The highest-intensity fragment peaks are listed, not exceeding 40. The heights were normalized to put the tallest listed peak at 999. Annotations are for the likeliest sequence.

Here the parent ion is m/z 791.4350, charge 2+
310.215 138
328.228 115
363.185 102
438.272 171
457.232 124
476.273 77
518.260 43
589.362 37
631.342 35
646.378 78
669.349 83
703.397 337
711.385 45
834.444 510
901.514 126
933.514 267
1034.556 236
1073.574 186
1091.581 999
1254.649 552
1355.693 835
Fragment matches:
- 363.19: y3
- 476.27: y4
- 589.36: y5
- 646.38: y6
- 703.40: y7
- 834.44: y8
- 933.51: y9
- 1034.56: y10
- 1091.58: y11
- 1254.65: y12
- 1355.69: y13
- 328.23: b3
- 1073.57: y11-H2O
- 669.35: y13-H2O++
- 310.22: b3-H2O
- 631.34: b6-H2O
Peptide candidates:
1. LITYGTVMGGLLSEK, probability 0.99
Modified residues: none
Precursor mass error: +4.5 ppm
Cleavages seen: 11 of 14

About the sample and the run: The sample was obtained from Arabidopsis thaliana. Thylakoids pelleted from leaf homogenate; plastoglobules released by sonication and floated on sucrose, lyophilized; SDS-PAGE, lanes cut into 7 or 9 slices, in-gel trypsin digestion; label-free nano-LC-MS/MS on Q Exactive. Sample details: strain: Col-0; time: 2.5 weeks growth; medium: soil, 16 hour photoperiod. Cleavage enzyme: trypsin. These spectra were measured on Q Exactive.